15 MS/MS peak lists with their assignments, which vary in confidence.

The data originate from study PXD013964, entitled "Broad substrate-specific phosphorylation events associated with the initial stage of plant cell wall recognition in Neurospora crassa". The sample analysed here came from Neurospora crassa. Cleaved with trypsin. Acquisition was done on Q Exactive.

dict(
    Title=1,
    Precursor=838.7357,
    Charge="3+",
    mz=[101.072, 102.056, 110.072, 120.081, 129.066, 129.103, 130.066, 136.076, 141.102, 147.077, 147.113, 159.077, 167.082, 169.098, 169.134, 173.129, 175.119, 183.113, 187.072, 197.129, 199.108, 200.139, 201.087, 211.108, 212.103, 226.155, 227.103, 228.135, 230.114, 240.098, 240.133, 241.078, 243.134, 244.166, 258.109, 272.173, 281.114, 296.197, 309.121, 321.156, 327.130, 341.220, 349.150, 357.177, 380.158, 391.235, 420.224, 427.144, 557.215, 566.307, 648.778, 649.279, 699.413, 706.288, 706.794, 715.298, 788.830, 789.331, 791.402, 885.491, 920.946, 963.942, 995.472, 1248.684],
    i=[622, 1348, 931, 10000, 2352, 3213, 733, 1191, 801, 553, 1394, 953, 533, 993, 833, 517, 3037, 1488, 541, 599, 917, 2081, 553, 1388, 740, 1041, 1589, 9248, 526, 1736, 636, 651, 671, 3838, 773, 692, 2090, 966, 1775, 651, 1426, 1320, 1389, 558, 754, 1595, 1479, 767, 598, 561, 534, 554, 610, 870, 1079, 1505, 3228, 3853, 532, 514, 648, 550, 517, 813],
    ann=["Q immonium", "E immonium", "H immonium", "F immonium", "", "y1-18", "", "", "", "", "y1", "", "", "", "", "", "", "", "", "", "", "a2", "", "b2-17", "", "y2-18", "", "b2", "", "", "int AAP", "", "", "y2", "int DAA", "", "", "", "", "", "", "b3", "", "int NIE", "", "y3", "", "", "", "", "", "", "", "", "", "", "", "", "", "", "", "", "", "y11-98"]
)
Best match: LNIEPETNDAAPIDHS(ph)QVVFPK - 90%
Modifications: phosphorylation on S16; Calculated monoisotopic mass: 2513.1839 Da; Precursor mass error: +0.5 ppm; Backbone bonds with an ion: 5 of 21; Organism: Neurospora crassa

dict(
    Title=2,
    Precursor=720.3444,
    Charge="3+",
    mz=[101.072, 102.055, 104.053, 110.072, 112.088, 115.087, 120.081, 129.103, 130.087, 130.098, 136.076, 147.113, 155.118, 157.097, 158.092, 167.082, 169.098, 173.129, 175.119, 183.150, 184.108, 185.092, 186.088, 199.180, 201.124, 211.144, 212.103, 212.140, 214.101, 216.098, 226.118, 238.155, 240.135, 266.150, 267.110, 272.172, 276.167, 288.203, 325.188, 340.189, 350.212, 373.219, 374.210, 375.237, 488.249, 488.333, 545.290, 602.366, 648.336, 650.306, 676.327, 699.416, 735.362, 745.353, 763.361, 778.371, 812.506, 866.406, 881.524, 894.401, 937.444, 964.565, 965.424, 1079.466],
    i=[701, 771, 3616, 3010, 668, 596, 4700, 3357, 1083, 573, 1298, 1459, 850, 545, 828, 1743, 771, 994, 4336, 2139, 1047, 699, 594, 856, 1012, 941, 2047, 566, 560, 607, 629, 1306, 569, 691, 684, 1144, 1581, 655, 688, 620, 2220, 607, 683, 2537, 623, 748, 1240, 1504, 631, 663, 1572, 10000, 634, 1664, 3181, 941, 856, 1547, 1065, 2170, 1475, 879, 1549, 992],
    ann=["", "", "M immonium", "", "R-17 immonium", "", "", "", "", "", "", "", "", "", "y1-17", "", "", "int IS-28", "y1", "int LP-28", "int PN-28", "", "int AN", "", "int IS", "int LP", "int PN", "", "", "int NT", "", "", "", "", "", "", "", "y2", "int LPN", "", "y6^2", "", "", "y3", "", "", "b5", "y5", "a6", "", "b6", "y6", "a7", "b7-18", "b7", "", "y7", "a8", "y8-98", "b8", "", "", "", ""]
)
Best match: RSMLGMSMANTS(ph)LPNISLR - 85% or RSMLGMSMANT(ph)SLPNISLR - 15%
The fragments leave the site open.
Modifications: phosphorylation on S12; Calculated monoisotopic mass: 2158.0098 Da; Precursor mass error: +0.7 ppm; Backbone bonds with an ion: 10 of 18; Organism: Neurospora crassa

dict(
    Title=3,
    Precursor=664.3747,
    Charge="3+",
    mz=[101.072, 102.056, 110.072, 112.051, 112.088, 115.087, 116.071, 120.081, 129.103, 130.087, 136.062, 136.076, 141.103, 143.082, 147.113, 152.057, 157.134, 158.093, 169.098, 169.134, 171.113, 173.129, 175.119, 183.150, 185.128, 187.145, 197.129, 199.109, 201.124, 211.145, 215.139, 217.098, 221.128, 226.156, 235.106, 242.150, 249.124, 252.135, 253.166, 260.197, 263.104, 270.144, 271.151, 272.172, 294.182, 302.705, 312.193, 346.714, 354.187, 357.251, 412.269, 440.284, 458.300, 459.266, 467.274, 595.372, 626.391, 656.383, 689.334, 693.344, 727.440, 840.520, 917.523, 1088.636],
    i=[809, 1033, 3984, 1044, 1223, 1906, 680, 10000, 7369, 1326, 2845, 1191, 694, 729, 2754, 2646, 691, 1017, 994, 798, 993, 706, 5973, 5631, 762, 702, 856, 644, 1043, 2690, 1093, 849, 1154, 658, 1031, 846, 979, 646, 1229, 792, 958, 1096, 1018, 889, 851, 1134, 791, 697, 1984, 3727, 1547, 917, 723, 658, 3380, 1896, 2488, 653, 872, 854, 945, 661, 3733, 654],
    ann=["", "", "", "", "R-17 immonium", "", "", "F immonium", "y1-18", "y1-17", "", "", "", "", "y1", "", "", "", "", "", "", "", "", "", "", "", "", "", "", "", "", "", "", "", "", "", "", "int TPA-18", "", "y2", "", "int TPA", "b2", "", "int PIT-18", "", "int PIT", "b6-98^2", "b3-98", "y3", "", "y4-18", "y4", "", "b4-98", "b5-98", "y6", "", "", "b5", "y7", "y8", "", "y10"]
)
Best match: RNT(ph)IKPITFLTPATPLK - 99%
Modifications: phosphorylation on T3; Calculated monoisotopic mass: 1990.1016 Da; Precursor mass error: +0.3 ppm; Backbone bonds with an ion: 10 of 16; Organism: Neurospora crassa

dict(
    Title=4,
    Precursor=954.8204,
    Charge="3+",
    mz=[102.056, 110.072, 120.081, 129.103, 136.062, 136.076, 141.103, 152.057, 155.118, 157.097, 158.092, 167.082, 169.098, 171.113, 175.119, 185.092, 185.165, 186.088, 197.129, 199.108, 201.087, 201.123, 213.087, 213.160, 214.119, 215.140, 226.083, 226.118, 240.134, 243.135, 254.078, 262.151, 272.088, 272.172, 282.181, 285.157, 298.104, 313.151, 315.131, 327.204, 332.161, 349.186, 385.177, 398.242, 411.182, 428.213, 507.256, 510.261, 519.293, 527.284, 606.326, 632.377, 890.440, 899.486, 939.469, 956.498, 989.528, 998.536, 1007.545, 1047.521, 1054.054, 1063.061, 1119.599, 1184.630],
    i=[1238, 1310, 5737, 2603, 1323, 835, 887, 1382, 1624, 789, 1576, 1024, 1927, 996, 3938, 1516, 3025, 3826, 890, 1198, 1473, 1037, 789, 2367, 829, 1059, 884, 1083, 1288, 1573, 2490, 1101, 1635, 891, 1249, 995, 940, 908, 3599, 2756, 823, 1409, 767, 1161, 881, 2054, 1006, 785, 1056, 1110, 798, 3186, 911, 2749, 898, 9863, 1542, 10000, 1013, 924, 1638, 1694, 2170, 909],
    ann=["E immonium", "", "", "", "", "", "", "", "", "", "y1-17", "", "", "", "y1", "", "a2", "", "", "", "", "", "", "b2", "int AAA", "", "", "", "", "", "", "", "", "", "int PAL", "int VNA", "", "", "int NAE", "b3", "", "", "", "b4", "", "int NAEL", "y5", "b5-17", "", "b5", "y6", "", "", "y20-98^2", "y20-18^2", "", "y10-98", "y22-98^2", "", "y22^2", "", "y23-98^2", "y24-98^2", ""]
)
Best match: LVNAELEPTPALVAAAASGTRGS(ph)VSSSAR - 40% or LVNAELEPTPALVAAAAS(ph)GTRGSVSSSAR - 30% or LVNAELEPTPALVAAAASGT(ph)RGSVSSSAR - 20%
The fragments leave the site open.
Organism: Neurospora crassa

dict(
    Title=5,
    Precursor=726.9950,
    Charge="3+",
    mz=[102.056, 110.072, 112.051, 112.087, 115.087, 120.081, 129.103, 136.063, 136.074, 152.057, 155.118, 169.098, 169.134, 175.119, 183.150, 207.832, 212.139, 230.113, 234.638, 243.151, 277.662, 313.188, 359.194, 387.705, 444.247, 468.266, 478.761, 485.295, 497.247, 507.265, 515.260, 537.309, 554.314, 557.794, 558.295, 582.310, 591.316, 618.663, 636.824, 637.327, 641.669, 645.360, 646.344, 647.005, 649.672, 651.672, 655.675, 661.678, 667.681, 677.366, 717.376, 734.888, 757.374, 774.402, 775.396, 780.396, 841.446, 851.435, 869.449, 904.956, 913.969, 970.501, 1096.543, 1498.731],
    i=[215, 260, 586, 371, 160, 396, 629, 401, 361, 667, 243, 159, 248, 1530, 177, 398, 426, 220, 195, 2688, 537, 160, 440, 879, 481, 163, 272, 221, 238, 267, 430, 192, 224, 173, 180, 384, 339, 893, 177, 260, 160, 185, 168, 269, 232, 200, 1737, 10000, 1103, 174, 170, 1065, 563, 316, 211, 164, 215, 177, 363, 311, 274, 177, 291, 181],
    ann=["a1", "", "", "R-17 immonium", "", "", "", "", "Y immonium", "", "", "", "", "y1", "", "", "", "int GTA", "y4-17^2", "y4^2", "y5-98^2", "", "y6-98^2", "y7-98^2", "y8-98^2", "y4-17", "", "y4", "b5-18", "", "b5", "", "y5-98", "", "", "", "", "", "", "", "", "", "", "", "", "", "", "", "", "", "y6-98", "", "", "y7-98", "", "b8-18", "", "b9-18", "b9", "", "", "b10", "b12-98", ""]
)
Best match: EGTARPVSATGS(ph)IGYS(ph)PGRR - 75% or EGTARPVSAT(ph)GSIGYS(ph)PGRR - 10%
The fragments leave the site open.
Organism: Neurospora crassa

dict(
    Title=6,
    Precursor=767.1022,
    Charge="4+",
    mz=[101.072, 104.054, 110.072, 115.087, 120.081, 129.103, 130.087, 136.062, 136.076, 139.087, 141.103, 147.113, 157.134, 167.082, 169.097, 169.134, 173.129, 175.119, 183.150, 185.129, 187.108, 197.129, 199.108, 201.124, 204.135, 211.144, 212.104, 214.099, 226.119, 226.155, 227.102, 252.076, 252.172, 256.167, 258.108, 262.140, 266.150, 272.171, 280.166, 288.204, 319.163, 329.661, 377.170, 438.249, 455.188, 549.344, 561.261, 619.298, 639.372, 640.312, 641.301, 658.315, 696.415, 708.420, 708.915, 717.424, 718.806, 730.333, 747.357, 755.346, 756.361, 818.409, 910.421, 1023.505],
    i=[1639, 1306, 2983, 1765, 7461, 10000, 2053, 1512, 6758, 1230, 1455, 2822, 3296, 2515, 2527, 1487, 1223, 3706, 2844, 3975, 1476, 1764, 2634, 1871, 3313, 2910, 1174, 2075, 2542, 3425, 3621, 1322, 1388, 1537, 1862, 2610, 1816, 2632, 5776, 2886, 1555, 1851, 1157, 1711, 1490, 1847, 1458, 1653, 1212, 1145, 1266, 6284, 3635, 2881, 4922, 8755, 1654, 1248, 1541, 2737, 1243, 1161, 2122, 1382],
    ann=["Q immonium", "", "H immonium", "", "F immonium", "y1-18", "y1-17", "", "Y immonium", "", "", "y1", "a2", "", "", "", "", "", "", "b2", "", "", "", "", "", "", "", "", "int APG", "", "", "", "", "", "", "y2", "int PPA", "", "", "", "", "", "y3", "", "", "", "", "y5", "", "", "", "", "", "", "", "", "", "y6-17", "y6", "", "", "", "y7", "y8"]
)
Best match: IASSTFPPAPGDHTPPY(ph)PELYQELDDK - 70% or IASSTFPPAPGDHT(ph)PPYPELYQELDDK - 5%
The fragments leave the site open.

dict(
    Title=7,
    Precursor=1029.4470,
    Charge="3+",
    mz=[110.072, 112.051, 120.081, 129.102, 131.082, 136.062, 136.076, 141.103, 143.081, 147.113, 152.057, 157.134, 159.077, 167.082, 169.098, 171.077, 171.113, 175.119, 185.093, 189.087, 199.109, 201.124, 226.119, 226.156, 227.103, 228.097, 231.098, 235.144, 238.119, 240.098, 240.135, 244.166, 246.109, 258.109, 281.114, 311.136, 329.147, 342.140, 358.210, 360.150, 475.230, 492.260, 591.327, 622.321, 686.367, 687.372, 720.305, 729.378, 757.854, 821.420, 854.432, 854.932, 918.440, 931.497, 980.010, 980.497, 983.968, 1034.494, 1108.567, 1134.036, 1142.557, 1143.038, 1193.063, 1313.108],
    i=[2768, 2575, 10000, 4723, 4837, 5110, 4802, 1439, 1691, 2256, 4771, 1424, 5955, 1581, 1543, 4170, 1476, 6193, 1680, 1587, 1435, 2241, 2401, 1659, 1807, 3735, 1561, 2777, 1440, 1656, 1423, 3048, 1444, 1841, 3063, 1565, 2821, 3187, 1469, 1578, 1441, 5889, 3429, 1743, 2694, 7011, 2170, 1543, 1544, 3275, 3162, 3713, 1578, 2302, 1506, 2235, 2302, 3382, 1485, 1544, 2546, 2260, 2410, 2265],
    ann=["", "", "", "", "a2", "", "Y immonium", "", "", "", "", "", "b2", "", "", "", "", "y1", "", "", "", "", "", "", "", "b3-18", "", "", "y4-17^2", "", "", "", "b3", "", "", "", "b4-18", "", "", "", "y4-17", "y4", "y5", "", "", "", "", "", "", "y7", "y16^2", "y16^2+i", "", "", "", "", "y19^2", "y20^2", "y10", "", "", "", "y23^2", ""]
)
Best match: SASTSS(ph)TTSETGSDRPMGSASTVTEVPYGR - 35% or SASTSST(ph)TSETGSDRPMGSASTVTEVPYGR - 20% or SASTS(ph)STTSETGSDRPMGSASTVTEVPYGR - 15% or SASTSSTTS(ph)ETGSDRPMGSASTVTEVPYGR - 5%
The fragments leave the site open.

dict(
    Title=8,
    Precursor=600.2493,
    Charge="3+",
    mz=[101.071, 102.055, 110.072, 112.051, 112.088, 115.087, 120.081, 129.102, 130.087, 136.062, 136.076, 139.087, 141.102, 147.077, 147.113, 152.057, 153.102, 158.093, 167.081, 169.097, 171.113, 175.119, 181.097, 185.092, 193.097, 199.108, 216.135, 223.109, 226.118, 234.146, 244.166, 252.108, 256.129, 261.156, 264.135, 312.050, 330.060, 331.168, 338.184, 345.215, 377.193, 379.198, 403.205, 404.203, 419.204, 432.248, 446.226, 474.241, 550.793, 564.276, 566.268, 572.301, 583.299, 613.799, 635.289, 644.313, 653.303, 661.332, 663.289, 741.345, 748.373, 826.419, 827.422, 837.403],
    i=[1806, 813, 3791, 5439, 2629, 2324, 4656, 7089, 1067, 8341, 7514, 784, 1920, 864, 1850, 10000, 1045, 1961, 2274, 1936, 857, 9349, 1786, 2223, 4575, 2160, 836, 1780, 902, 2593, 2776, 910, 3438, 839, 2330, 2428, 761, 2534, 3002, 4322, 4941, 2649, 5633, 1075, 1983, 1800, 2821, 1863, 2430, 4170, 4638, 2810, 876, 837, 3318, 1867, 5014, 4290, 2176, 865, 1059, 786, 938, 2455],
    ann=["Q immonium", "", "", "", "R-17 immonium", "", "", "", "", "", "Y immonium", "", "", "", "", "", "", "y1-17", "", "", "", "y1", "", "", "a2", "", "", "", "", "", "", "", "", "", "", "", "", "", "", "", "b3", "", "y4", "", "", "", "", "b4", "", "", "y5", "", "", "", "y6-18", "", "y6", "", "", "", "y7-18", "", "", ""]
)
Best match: GYRPPS(ph)S(ph)QISYGGNR - 75% or GYRPPSS(ph)QIS(ph)YGGNR - 5%
The fragments leave the site open.
Organism: Neurospora crassa

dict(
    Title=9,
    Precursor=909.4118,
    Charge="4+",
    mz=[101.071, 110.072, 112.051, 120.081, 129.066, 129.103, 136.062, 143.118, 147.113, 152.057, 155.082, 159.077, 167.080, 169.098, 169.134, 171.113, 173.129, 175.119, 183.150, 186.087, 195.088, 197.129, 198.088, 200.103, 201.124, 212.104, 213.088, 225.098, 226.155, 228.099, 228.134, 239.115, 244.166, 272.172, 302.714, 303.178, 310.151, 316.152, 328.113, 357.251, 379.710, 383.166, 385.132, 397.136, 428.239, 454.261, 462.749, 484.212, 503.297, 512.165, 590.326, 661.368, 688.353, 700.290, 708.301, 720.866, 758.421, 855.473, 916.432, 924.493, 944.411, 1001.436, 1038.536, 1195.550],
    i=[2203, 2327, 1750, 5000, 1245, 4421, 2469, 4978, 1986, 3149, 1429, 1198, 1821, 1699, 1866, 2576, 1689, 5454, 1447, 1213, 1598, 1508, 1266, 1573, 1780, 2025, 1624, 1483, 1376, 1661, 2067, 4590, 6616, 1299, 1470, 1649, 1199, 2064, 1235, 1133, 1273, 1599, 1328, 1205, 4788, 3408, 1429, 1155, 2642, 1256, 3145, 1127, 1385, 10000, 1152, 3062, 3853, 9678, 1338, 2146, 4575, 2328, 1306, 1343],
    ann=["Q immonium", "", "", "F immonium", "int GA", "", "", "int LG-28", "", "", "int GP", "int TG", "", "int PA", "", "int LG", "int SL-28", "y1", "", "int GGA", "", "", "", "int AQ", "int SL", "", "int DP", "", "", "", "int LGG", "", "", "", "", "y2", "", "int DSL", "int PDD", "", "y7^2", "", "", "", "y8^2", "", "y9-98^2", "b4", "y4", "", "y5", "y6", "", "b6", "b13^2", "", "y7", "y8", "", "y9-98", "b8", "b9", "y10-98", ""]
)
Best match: (pyro)-QRTDTDPFGPDDSLTGSAILGGAQDNS(ph)PPASSLQR - 90%
Modifications: cyclisation to pyroglutamate on the N-terminus and phosphorylation on S27; Calculated monoisotopic mass: 3633.6220 Da; Precursor mass error: -1.1 ppm; Backbone bonds with an ion: 12 of 34; Organism: Neurospora crassa

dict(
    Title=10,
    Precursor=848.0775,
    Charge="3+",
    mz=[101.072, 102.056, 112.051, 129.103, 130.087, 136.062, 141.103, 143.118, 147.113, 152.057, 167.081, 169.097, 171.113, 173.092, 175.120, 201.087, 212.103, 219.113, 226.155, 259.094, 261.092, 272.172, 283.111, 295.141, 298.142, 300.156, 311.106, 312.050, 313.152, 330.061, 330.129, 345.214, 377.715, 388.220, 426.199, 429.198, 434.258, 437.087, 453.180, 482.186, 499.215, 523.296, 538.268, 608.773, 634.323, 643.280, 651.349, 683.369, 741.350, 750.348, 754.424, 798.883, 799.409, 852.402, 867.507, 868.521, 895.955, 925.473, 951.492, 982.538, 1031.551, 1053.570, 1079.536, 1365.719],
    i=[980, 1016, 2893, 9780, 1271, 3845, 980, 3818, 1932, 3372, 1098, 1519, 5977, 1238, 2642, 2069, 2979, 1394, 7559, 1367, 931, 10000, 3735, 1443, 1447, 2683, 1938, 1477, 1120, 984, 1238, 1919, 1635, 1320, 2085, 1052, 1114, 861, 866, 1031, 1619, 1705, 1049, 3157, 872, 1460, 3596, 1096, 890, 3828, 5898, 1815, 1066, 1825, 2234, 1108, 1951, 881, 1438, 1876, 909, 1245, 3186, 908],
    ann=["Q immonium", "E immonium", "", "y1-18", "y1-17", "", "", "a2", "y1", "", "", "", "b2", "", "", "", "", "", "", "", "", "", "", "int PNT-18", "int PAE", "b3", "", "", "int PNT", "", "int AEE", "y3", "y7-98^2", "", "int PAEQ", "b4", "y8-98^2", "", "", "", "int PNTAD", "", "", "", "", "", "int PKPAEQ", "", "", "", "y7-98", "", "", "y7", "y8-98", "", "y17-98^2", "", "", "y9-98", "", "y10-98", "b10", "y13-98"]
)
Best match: VAEEPKPAEQPNTADLPSRS(ph)PTK - 80% or VAEEPKPAEQPNTADLPS(ph)RSPTK - 20%
The fragments leave the site open.
Organism: Neurospora crassa

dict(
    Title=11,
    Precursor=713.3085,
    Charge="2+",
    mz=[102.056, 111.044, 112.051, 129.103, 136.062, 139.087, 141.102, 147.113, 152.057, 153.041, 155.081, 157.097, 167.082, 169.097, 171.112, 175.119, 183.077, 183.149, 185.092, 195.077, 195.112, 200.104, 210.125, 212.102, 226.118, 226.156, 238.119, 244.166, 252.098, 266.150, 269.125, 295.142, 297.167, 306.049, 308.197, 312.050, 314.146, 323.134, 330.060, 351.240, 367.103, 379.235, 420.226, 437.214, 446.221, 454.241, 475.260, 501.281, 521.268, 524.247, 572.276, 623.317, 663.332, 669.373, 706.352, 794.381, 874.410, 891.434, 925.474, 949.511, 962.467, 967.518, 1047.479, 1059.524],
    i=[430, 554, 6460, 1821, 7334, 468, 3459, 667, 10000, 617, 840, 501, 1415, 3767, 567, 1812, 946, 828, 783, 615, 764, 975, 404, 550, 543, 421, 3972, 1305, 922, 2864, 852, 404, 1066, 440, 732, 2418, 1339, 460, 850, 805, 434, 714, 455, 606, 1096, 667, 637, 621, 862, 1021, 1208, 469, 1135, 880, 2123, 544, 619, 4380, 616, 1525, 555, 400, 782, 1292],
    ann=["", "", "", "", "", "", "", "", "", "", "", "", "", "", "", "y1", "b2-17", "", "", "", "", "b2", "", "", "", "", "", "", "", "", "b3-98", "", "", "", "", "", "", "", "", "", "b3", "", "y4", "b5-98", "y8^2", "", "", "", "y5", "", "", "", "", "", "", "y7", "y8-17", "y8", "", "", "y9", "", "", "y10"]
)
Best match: AQS(ph)PAPSWTGTSR - 99%
Modifications: phosphorylation on S3; Calculated monoisotopic mass: 1424.6086 Da; Precursor mass error: -4.3 ppm; Backbone bonds with an ion: 8 of 12; Organism: Neurospora crassa

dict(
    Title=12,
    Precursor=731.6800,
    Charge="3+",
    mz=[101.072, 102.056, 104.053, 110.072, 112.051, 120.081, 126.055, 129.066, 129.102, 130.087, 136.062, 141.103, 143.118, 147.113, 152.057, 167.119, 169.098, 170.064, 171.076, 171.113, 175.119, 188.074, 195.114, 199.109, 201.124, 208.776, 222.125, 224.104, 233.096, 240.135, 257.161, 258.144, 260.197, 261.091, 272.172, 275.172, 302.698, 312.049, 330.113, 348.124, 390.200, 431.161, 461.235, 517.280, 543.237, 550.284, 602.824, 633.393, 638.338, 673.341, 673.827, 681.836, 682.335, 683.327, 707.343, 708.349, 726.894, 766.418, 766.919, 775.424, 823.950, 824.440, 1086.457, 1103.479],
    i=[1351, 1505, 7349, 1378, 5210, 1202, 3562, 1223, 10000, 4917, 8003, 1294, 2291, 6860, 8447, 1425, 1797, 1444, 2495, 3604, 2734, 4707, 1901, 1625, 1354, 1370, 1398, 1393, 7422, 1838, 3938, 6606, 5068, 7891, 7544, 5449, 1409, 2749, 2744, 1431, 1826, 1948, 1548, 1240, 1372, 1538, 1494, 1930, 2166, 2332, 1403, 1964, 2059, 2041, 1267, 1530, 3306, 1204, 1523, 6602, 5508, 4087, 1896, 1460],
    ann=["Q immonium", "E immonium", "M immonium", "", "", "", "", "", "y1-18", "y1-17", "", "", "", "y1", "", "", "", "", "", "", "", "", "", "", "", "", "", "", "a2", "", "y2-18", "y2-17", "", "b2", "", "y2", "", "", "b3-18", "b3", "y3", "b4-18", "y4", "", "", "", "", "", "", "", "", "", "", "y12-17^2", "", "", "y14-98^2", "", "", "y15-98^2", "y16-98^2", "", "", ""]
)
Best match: MESTPPPATRVPTS(ph)TVADQK - 40% or MESTPPPATRVPT(ph)STVADQK - 25% or MESTPPPATRVPTST(ph)VADQK - 20%
The fragments leave the site open.
Organism: Neurospora crassa

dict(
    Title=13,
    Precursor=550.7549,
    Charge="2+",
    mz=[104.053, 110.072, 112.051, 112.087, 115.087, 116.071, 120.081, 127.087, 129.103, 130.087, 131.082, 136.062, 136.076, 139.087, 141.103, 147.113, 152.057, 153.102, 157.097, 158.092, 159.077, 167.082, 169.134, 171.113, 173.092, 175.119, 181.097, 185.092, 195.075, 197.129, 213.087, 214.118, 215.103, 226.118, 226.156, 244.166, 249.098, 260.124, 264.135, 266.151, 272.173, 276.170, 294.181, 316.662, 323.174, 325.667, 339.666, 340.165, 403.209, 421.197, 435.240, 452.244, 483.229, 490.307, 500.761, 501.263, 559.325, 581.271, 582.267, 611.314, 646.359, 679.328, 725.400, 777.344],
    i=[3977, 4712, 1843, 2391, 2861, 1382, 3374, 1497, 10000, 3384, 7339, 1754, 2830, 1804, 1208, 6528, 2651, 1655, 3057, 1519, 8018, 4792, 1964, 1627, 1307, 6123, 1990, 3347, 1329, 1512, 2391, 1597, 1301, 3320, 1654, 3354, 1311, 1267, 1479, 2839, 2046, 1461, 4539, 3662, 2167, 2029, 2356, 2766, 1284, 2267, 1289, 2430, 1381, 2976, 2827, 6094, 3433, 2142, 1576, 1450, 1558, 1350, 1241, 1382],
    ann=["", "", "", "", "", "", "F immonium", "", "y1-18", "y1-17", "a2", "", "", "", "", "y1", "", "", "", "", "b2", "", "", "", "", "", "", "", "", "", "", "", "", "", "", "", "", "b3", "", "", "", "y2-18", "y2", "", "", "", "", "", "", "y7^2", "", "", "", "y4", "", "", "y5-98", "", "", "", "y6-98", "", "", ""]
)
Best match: SATPSS(ph)PVFK - 85% or SATPS(ph)SPVFK - 15%
The fragments leave the site open.
Modifications: phosphorylation on S6; Calculated monoisotopic mass: 1099.4951 Da; Precursor mass error: +0.1 ppm; Backbone bonds with an ion: 5 of 9; Organism: Neurospora crassa

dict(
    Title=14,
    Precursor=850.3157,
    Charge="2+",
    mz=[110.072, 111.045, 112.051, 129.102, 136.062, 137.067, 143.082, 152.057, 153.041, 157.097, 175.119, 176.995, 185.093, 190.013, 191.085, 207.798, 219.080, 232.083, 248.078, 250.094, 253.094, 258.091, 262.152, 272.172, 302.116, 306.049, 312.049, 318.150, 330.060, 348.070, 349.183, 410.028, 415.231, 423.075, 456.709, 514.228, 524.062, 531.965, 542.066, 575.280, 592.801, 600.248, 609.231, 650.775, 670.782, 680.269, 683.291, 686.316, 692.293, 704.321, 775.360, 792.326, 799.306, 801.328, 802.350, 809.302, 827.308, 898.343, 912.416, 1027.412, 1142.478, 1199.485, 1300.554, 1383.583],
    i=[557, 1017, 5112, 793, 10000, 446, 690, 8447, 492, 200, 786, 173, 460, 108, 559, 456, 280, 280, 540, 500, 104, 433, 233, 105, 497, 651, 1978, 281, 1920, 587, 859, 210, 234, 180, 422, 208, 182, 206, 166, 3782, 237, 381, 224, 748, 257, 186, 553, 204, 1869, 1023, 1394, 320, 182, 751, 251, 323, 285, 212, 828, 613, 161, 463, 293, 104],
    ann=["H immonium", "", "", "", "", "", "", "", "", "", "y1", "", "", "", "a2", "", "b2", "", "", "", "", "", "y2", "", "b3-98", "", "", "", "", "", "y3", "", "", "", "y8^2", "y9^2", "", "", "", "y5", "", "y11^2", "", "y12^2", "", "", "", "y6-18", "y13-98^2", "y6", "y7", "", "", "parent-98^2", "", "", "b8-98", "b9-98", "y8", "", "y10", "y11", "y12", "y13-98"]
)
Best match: SMT(ph)TGDDHAEPESSR - 98%
Modifications: phosphorylation on T3; Calculated monoisotopic mass: 1698.6193 Da; Precursor mass error: -1.4 ppm; Backbone bonds with an ion: 12 of 14; Organism: Neurospora crassa

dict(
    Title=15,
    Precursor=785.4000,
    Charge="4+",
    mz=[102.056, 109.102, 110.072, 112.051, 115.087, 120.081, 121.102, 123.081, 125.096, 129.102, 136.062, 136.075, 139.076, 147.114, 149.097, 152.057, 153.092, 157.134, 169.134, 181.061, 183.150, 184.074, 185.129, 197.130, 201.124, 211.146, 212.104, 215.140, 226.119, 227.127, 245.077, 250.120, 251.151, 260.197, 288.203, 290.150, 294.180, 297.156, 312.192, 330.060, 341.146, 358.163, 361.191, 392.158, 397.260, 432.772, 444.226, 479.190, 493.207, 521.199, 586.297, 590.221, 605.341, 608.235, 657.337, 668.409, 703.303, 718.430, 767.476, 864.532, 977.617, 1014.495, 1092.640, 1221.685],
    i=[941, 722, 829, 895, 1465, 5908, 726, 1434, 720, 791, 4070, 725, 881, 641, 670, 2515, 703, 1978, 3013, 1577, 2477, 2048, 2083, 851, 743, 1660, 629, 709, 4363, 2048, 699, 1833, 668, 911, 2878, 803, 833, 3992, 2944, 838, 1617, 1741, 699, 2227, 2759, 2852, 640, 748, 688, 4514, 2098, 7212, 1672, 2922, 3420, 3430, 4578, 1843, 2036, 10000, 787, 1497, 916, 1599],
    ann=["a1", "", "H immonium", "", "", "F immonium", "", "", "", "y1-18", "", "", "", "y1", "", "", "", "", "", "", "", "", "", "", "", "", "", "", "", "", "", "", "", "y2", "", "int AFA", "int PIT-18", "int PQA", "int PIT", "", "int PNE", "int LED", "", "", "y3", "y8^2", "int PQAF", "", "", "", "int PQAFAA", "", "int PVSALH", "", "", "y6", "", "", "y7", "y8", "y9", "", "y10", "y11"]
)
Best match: (ac)-SS(ph)PNESLPITPQAFAAALEDLPVSALHLK - 40% or (ac)-SSPNES(ph)LPITPQAFAAALEDLPVSALHLK - 25% or (ac)-SSPNESLPIT(ph)PQAFAAALEDLPVSALHLK - 15% or (ac)-S(ph)SPNESLPITPQAFAAALEDLPVSALHLK - 5%
The fragments leave the site open.
Organism: Neurospora crassa